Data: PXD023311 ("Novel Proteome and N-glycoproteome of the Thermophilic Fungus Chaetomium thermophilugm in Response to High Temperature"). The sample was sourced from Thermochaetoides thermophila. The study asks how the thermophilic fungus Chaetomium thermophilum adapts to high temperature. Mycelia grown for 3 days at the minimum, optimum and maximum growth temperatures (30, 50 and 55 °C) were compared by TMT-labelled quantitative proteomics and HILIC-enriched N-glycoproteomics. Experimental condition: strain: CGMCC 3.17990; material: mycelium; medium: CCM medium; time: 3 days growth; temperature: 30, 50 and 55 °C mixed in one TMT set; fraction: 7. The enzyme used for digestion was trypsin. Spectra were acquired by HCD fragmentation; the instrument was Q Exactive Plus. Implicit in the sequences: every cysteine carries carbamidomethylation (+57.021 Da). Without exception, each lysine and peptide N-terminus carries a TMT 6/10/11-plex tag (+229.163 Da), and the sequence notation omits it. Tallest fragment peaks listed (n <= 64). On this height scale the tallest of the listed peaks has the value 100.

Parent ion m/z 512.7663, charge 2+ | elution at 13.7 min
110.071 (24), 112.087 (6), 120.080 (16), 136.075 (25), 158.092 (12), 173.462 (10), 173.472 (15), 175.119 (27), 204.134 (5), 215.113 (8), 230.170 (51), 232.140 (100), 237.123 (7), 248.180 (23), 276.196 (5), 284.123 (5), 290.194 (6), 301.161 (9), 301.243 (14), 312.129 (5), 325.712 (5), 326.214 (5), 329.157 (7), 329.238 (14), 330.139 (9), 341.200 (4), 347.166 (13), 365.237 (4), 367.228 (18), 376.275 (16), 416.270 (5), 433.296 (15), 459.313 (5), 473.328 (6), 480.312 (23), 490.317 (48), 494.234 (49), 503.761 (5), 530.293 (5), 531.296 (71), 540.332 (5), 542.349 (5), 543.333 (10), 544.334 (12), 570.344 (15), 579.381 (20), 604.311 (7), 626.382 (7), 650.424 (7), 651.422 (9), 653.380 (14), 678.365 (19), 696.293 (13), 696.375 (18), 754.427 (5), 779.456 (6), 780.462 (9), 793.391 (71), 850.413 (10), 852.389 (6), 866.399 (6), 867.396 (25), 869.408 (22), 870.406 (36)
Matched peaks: {"175.119": "y1 +R", "232.140": "y2 +G", "347.166": "y3 +N[+0.9840]", "494.234": "y4 +F", "696.293": "y6 +SD", "329.238": "b1 +V", "416.270": "b2 +S", "531.296": "b3 +D", "678.365": "b4 +F", "793.391": "b5 +N[+0.9840]", "850.413": "b6 +G", "158.092": "y1-NH3", "215.113": "y2-NH3", "329.157": "y3-H2O", "330.139": "y3-NH3", "301.243": "a1", "503.761": "parent-H2O++", "112.087": "immonium R-NH3", "120.080": "immonium F", "230.170": "intact tag"}
Peptide candidates: {"VSDFN[+0.9840]GR": 0.99}
Mods: deamidation on N5 | Elemental formula: C41[13C]4H70N11[15N]O15 | Matched intensity: 49% | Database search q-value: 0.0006 | Taxon: Chaetomium thermophilum